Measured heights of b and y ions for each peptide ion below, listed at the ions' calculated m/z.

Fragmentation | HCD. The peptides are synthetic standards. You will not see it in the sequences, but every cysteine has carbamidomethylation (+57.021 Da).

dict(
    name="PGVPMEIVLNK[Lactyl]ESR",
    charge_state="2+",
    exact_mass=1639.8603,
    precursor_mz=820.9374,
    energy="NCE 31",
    peak_mz=[175.119, 254.150, 351.203, 391.194, 459.256, 580.320, 591.310, 611.286, 690.366, 694.366, 705.353, 724.370, 743.900, 818.437, 917.505, 936.522, 1030.589, 1159.632, 1250.681, 1290.672, 1387.725, 1486.793],
    rel_int=[0.979, 0.970, 0.240, 0.041, 0.018, 0.058, 0.057, 0.216, 0.057, 0.810, 0.354, 0.265, 0.152, 0.476, 0.542, 0.050, 0.215, 0.391, 0.047, 0.341, 1.000, 0.081],
    assignment=["y1", "b3", "b4", "y3", "y7^2", "y9^2", "y4", "b6", "b12^2", "y11^2", "y5", "b7", "y12^2", "y6", "y7", "b9", "y8", "y9", "b11", "y10", "y11", "y12"]
)

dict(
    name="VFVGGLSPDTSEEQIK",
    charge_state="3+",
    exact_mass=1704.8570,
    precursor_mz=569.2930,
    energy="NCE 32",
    peak_mz=[147.113, 247.144, 260.197, 346.213, 367.190, 388.255, 403.234, 417.714, 460.255, 517.298, 523.754, 567.270, 573.340, 646.341, 660.372, 730.367, 733.373, 834.420, 872.451, 949.447, 1046.500, 1060.531, 1133.532, 1189.573, 1303.638, 1360.659],
    rel_int=[0.400, 1.000, 0.174, 0.084, 0.037, 0.121, 0.058, 0.015, 0.080, 0.290, 0.612, 0.094, 0.125, 0.327, 0.081, 0.002, 0.510, 0.469, 0.044, 0.453, 0.405, 0.005, 0.096, 0.004, 0.001, 0.006],
    assignment=["y1", "b2", "y2", "b3", "y6^2", "y3", "b4", "y7^2", "b5", "y4", "y9^2", "y10^2", "b6", "y5", "b7", "y14^2", "y6", "y7", "b9", "y8", "y9", "b11", "y10", "b12", "y12", "y13"]
)

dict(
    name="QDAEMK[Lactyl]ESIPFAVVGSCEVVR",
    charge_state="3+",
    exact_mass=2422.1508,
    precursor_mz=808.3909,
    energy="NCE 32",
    peak_mz=[175.119, 274.187, 444.173, 502.298, 575.213, 601.274, 662.329, 775.329, 806.383, 904.372, 905.451, 991.404, 1004.519, 1222.625],
    rel_int=[1.000, 0.260, 0.066, 0.039, 0.112, 0.142, 0.026, 0.126, 0.166, 0.108, 0.042, 0.350, 0.078, 0.032],
    assignment=["y1", "y2", "b4", "y4", "b5", "b10^2", "y5", "b6", "y7", "b7", "y8", "b8", "y9", "y11"]
)